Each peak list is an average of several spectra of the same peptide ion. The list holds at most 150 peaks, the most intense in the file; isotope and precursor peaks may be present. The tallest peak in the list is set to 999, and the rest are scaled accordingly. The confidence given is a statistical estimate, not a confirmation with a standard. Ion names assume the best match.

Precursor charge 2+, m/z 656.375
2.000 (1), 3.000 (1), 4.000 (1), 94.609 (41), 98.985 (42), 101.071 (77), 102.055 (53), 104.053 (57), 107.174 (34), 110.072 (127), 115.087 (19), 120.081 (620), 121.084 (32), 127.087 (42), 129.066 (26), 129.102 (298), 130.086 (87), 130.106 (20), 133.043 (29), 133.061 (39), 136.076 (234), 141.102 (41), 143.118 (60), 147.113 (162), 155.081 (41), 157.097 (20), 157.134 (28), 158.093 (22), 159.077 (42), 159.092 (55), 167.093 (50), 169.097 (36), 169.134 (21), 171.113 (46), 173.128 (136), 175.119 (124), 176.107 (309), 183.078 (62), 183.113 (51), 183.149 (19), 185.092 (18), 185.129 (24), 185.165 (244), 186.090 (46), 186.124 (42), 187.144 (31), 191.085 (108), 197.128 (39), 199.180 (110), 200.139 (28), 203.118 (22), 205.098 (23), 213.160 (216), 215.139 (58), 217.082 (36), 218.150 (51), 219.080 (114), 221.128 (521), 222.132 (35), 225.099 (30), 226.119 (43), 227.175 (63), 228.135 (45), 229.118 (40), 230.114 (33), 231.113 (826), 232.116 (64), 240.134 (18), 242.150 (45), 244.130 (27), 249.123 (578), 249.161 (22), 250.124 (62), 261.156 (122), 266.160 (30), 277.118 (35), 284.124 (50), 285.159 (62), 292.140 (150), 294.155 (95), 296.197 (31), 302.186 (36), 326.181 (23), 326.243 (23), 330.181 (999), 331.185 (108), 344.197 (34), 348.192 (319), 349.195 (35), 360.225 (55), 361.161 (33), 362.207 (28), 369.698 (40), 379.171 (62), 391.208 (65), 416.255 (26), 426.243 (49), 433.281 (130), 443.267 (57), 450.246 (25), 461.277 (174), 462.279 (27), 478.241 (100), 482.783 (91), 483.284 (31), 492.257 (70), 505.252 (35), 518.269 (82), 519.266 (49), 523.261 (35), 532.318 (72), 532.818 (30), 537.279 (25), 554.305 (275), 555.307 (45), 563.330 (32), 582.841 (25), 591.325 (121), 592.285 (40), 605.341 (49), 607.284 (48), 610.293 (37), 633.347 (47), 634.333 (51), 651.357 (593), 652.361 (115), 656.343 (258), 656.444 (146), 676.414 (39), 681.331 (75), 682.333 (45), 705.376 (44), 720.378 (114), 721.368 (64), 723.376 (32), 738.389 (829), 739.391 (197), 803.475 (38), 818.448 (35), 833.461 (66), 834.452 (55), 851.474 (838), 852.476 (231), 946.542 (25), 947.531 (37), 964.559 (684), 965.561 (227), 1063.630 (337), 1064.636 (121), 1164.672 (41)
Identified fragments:
- y1 +K, 147.113
- y2 +N, 261.156
- y3 +V, 360.225
- y4 +H(cam), 554.305
- y5 +P, 651.357
- y5++, 326.181
- y6 +S, 738.389
- y6++, 369.698
- y7 +I, 851.474
- y7++, 426.243
- y8 +L, 964.559
- y8++, 482.783
- y9 +V, 1063.630
- y9++, 532.318
- y10 +T, 1164.672
- y10++, 582.841
- b2 +FT, 249.123
- b3 +V, 348.192
- b4 +L, 461.277
- y1-H2O, 129.102
- y1-NH3, 130.086
- y2-NH3, 244.130
- y4-NH3, 537.279
- y5-NH3, 634.333
- y6-H2O, 720.378
- y6-NH3, 721.368
- y7-H2O, 833.461
- y7-NH3, 834.452
- y8-H2O, 946.542
- y8-NH3, 947.531
- b2-H2O, 231.113
- b3-H2O, 330.181
- b4-H2O, 443.267
- a2, 221.128
- a4, 433.281
- int(SP-CO), 157.097
- int(SP), 185.092
- int(VL-CO), 185.165
- int(LI-CO), 199.180
- int(VL), 213.160
- int(LI), 227.175
- int(H(cam)V-CO), 266.160
- int(PH(cam)), 292.140
- int(H(cam)V), 294.155
- int(VLI), 326.243
- int(SPH(cam)-H2O), 361.161
- int(SPH(cam)), 379.171
- int(PH(cam)V), 391.208
- int(SPH(cam)V), 478.241
- int(ISPH(cam)), 492.257
- int(PH(cam)VN), 505.252
- immonium H, 110.072
- immonium F, 120.081
- immonium F 13C, 121.084
- y1-H2O 13C, 130.106
- a2 13C, 222.132
- b2-H2O 13C, 232.116
- b2 13C, 250.124
- b3-H2O 13C, 331.185
- b3 13C, 349.195
- b4 13C, 462.279
- y8++ 13C, 483.284
- y9++ 13C, 532.818
- y4 13C, 555.307
- y5 13C, 652.361
- y6 13C, 739.391
- y7 13C, 852.476
- y8 13C, 965.561
- y9 13C, 1064.636
Likeliest peptide: FTVLISPH(cam)VNK, probability 0.99
Mods: carbamidomethylation on H8; Theoretical neutral mass: 1310.7347 Da; Share of listed intensity explained: 74%; Taxon: Escherichia coli; Residues whose order the peaks leave open: none

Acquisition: Taxon: Escherichia coli. Frag. method: HCD.